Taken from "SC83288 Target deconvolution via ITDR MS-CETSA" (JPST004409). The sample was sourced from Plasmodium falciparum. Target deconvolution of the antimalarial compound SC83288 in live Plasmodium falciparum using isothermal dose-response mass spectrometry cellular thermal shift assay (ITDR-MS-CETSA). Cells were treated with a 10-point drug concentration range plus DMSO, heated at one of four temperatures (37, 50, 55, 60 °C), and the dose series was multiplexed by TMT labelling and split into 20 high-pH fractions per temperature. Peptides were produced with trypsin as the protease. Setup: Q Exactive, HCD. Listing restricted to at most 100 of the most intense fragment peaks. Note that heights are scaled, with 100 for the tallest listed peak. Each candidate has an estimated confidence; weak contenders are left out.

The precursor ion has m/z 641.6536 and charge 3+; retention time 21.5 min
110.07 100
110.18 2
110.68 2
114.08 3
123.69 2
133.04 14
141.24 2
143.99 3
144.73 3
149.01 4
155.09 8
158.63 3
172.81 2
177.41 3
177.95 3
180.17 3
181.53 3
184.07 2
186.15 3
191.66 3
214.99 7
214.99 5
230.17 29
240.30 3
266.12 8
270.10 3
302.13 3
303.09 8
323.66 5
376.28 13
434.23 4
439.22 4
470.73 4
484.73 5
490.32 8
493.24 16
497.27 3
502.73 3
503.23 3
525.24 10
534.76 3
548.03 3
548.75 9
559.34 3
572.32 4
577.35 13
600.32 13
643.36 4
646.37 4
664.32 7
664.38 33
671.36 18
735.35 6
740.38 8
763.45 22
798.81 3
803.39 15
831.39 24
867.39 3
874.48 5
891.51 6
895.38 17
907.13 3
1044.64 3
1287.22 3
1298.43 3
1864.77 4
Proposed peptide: (tmt)-GM(ox)TEAC(cam)HQVSSNK(tmt)
Certainty: 99%
Alternative assignments: none
Modifications: a TMT 6/10/11-plex tag on the N-terminus, oxidation on M2, carbamidomethylation on C6 and a TMT 6/10/11-plex tag on K13 | Monoisotopic mass: 1921.9392 Da | Precursor mass error: -0.1 ppm | Intensity explained: 64% | Source protein: Acyl-CoA synthetase (PF3D7_0619500, C6KT35) | Residues: 373-385 | Species: Plasmodium falciparum | Measured neutral mass: 1921.939 Da | Cleavage: one end was not made by the enzyme | Stretches of unproven order: G1-M2, T3-E4
Ions assigned:
110.07	H immonium
133.04	C(cam) immonium
230.17	whole tag
266.12	int. HQ
302.13	int. TEA
376.28	y1
434.23	b2
490.32	y2
559.34	y3-18
577.35	y3
600.32	b4-64
646.37	y4-18
664.32	b4
664.38	y4
671.36	b5-64
735.35	b5
763.45	y5
831.39	b6-64
867.39	a6
874.48	y6-17
891.51	y6
895.38	b6